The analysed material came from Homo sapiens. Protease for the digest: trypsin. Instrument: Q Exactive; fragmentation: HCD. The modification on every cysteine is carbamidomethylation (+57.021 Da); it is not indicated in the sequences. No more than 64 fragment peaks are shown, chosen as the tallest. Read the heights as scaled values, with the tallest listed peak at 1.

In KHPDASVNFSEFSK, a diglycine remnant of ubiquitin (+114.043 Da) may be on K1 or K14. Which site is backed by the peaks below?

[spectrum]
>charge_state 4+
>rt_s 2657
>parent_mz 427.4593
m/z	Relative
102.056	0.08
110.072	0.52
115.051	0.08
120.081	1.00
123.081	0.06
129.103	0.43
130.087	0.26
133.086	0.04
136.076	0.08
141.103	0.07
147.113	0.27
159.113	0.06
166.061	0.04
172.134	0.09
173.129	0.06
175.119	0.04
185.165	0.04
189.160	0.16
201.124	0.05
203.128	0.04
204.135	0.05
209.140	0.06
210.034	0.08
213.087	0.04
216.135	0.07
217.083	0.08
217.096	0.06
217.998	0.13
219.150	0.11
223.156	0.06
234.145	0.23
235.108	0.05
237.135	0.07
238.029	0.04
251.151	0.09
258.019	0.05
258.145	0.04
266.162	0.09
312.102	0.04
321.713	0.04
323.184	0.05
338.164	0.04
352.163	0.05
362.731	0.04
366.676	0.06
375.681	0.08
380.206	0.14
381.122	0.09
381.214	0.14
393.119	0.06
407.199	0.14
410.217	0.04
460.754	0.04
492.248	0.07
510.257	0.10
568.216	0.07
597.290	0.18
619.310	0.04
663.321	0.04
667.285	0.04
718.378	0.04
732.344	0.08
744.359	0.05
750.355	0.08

The peptide is K[+114.0429]HPDASVNFSEFSK; the site is K1. ion(s): y1 at 147.113, y2 at 234.145 and y5 at 597.290 | fits: K1 | does not fit: K14.

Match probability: 99%
Ion assignments: 102.056: immonium E | 110.072: immonium H | 120.081: immonium F | 129.103: y1-H2O | 130.087: y1-NH3 | 147.113: y1 | 213.087: internal PD | 216.135: y2-H2O | 217.083: internal SE | 217.096: internal FS-H2O | 234.145: y2 | 235.108: internal FS | 258.145: internal ASV | 366.676: b6-H2O(2+) | 375.681: b6(2+) | 380.206: b2 | 381.214: y3 | 492.248: y4-H2O | 510.257: y4 | 597.290: y5 | 663.321: b5 | 732.344: b6-H2O | 744.359: y6 | 750.355: b6